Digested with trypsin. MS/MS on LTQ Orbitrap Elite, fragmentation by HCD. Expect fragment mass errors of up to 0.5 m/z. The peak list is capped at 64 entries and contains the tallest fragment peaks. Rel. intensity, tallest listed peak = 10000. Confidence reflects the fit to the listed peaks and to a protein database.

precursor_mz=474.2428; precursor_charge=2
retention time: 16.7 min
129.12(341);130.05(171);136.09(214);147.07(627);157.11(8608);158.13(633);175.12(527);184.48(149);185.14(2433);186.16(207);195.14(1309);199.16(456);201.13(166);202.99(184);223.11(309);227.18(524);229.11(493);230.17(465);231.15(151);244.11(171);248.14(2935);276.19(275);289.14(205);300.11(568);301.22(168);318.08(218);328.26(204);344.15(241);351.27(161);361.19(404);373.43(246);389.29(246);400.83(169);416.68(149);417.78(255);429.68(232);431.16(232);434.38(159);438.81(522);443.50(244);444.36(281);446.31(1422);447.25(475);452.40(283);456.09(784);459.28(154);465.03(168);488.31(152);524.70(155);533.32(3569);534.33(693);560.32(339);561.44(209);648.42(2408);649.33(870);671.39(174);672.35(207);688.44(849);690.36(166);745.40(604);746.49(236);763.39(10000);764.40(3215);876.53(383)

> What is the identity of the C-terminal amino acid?
Arginine, symbol R.

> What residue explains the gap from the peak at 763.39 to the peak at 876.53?
The gap comes to 113.14. The residue that fits is leucine or isoleucine (L/I), residue mass 113.08.

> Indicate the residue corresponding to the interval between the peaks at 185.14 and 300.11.
The interval measures 114.97 and matches aspartate (D), residue mass 115.03.

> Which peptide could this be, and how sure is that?
ALDDSGLTR, probability 0.99

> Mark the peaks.
175.12 y1, 276.19 y2, 389.29 y3, 446.31 y4, 533.32 y5, 648.42 y6, 763.39 y7, 876.53 y8, 438.81 y8 2+, 185.14 b2, 300.11 b3, 672.35 b7, 157.11 a2, 447.25 y4 M+1, 534.33 y5 M+1, 649.33 y6 M+1, 764.40 y7 M+1